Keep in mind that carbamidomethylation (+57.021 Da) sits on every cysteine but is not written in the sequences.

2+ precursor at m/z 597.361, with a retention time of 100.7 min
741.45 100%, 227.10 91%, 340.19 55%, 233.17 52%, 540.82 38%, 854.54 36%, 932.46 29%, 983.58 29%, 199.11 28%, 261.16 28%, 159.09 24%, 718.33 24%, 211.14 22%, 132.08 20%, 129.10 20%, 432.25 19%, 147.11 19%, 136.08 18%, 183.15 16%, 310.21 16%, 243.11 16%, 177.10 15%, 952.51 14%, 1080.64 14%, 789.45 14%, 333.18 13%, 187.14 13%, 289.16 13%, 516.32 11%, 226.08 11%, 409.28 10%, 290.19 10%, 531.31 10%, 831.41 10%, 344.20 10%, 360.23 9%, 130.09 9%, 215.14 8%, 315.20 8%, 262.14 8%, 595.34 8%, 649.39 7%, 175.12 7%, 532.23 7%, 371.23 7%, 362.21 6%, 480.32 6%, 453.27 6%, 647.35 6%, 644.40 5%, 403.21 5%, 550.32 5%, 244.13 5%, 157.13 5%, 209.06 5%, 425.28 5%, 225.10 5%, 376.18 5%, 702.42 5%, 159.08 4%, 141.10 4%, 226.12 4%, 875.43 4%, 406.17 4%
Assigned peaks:
  147.11 y(1)+
  333.18 y(3)+
  432.25 y(4)+
  531.31 y(5)+
  644.40 y(6)+
  741.45 y(7)+
  371.23 y(7)++
  854.54 y(8)+
  983.58 y(9)+
  1080.64 y(10)+
  540.82 y(10)++
  211.14 b(2)+
  340.19 b(3)+
  453.27 b(4)+
  550.32 b(5)+
  129.10 y(1)-H2O+
  130.09 y(1)-NH3+
  244.13 y(2)-H2O+
  183.15 a(2)+
  425.28 a(4)+
  310.21 internal-PLV
  409.28 internal-PLVV
  480.32 internal-PLVVA
  595.34 internal-PLVVAD
  649.39 internal-PELPLV
Top candidate: IPELPLVVADK, 0.99
PTMs: none
Molecular formula: C56H96N12O16
Monoisotopic mass: 1192.7067 Da
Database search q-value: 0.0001
Order not fixed by the main ion series: A9-D10
Probably co-isolated: FITLWENNR, 2+, precursor 596.81. Ions: y(1)+ 175.12, b(2)+ 261.16, y(2)+ 289.16, b(3)+ 362.21, y(3)+ 403.21, y(5)+ 718.33, y(6)+ 831.41, y(7)+ 932.46

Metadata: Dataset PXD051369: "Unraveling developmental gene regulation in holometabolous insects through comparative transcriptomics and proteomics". Taxon: Bombyx mori. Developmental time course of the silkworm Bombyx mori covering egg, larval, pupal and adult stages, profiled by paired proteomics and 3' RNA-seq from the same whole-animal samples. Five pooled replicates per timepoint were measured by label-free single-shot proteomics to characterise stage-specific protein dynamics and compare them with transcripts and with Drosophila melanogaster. Enzymatic digestion was performed using trypsin. Peptides were fragmented with HCD and the spectra were recorded on Orbitrap Exploris 480.